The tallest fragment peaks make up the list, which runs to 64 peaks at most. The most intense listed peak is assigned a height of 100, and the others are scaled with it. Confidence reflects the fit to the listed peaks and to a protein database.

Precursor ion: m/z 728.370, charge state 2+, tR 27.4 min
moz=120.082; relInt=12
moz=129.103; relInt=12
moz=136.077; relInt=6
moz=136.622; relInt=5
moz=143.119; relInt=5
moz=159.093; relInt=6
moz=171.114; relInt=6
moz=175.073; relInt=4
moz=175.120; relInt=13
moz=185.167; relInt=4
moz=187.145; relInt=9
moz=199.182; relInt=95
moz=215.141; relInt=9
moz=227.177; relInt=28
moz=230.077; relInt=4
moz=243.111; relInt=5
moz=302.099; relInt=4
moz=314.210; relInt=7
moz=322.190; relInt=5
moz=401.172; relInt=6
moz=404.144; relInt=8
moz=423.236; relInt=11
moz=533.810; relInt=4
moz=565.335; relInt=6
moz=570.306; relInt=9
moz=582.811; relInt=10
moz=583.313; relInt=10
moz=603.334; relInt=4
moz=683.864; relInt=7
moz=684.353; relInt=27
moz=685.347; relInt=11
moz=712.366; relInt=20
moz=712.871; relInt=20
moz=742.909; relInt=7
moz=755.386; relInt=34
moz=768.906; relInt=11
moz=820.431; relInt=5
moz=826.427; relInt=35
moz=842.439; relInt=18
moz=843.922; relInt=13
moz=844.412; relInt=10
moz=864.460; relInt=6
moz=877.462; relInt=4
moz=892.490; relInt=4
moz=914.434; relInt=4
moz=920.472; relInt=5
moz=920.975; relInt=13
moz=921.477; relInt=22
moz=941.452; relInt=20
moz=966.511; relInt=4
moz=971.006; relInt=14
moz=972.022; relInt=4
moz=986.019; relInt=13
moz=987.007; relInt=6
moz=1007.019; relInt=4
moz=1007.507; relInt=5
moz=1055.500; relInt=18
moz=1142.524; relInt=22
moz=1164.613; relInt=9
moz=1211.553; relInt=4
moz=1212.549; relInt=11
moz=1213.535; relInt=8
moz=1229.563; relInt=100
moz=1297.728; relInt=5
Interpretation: LISSNDAANFTFR
P(correct): 0.99
Other contenders: none in contention
Monoisotopic mass: 1454.7154 Da; Intensity explained: 56%; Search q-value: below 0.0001; Protein: Type I-C CRISPR-associated protein Cas8c/Csd1 (cas8c, A0A4P6HIV2); Residues: 258-270; Neutral mass: 1454.725 Da; Residues whose order the peaks leave open: none
Explained peaks: 175.12 is y1, 322.19 is y2, 423.24 is y3, 570.31 is y4, 684.35 is y5, 755.39 is y6, 826.43 is y7, 941.45 is y8, 1055.50 is y9, 1142.52 is y10, 1229.56 is y11, 227.18 is b2, 314.21 is b3, 1211.55 is y11-H2O, 1212.55 is y11-NH3, 199.18 is a2, 175.07 is internal SS, 230.08 is internal ND, 404.14 is internal SSND, 120.08 is imm. F

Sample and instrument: Conditions of this sample: material: cells; genotype: wild type; treatment: electron donor: ethanol; dose: 20 mM; medium: sulfate basal medium with cobalt and vitamin B12; time: mid-exponential phase. The proteins were cleaved with trypsin. How were the spectra acquired? On Orbitrap Exploris 480, using HCD.